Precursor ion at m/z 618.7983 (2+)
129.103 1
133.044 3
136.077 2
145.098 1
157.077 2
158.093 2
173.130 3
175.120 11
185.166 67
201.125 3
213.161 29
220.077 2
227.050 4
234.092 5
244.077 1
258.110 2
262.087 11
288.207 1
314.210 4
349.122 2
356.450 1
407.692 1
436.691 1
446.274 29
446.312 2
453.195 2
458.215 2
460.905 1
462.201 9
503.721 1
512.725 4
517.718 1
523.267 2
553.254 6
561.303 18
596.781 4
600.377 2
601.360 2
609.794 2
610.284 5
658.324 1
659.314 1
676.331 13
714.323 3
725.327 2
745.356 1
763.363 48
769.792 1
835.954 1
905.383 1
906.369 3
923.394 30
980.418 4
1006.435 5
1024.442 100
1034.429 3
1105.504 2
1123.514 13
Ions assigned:
133.044  immonium C(cam)
158.093  y1-NH3
173.130  int(VT-CO)
175.120  y1
185.166  a2
201.125  int(VT)
213.161  b2
234.092  int(TC(+57.02)-CO)
244.077  int(TC(+57.02)-H2O)
262.087  int(TC(+57.02))
288.207  y2
314.210  b3
349.122  int(TC(+57.02)S)
446.274  y4
453.195  y8-H2O 2+
462.201  y8 2+
503.721  y9-H2O 2+
512.725  y9 2+
553.254  y10-H2O 2+
561.303  y5
609.794  parent-H2O 2+
610.284  parent-NH3 2+
658.324  y6-H2O
676.331  y6
745.356  y7-H2O
763.363  y7
905.383  y8-H2O
906.369  y8-NH3
923.394  y8
1006.435  y9-H2O
1024.442  y9
1105.504  y10-H2O
1123.514  y10
Best candidate: IVTC(+57.02)SDDGTLR (high)
Modifications: carbamidomethylation on C4 | Precursor error: +0.4 ppm | Intensity explained: 90% | Protein match: Pre-mRNA 3' end processing protein WDR33-like isoform X1 (LOC113492866, A0A7E5VDM2) | Position in protein: 241-251 | Protein's organism: Trichoplusia ni | Measured neutral mass: 1235.582 Da | Residues whose order the peaks leave open: G8-T9

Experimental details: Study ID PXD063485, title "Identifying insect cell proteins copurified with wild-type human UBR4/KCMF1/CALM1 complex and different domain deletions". Species: Trichoplusia ni. Conditions of this sample: strain: High Five cells; material: purified recombinant human UBR4/KCMF1/CALM1 complex with copurified insect proteins; extract: HisTrap affinity and size-exclusion purification. Proteins were cut into peptides with trypsin. For these measurements the instrument was Orbitrap Exploris 480 and fragmentation was done by HCD.